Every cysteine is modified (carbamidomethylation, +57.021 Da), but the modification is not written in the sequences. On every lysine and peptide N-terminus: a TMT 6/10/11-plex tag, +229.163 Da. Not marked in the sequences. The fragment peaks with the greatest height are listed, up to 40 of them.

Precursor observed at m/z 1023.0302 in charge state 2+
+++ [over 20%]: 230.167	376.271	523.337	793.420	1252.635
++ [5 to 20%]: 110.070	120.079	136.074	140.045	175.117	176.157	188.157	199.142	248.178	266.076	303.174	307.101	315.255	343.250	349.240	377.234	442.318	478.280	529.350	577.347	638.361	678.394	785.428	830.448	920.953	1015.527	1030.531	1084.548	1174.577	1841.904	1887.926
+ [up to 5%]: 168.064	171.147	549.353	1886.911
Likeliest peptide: FTVTDPAGNQFDFK
Certainty: 99%
Monoisotopic mass: 2044.0671 Da
Error: -10.4 ppm
Backbone bonds with an ion: 10 of 13
Neutral mass: 2044.046 Da
Annotated peaks: intact tag (230.167) | b5 (793.420) | y9 (1252.635) | y2 (523.337) | y1 (376.271) | b1 (377.234) | b2 (478.280) | b3 (577.347) | a1 (349.240) | Imm-F (120.079) | y7 (1084.548) | b4 (678.394) | y3 (638.361) | y4 (785.428) | a3 (549.353)

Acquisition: The sample originates from Nematostella vectensis. The sample: material: decellularized mesoglea (extracellular matrix). enzyme=trypsin. Tandem mass spectra were obtained on Q Exactive.